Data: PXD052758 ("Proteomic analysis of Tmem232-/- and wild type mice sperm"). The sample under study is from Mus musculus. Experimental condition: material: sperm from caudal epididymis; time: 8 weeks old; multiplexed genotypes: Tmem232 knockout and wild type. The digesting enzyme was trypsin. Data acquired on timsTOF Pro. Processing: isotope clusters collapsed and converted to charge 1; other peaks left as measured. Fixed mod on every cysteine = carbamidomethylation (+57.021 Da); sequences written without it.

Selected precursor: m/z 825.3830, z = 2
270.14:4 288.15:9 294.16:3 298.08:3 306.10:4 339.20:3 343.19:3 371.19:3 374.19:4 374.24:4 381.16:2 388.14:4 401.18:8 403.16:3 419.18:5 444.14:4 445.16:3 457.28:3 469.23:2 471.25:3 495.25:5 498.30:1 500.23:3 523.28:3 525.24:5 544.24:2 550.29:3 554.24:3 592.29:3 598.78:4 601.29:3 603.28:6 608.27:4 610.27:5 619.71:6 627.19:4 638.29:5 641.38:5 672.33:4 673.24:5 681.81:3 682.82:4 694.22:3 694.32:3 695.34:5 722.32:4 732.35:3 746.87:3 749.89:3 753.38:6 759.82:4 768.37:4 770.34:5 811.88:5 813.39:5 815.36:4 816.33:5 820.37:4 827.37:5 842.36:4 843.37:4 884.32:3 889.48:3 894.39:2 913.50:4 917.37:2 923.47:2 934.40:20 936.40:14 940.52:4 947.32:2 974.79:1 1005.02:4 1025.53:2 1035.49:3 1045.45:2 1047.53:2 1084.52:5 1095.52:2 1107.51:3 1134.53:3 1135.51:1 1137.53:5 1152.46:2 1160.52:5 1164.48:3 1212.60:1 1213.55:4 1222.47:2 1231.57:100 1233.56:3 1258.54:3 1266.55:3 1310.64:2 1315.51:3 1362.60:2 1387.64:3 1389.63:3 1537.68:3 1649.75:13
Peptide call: LSSMPTVDSEGNWAR
Estimated confidence: 0.80
Identified fragments: 1231.57 (y11), 934.40 (y8), 1649.75 (parent), 288.15 (b3), 401.18 (b4-H2O), 813.39 (b8-H2O), 270.14 (b3-H2O), 388.14 (int. SEGN), 1213.55 (y11-H2O), 500.23 (int. PTVDS), 732.35 (y6), 681.81 (y12++), 1134.53 (y10), 917.37 (y8-NH3), 1362.60 (y12)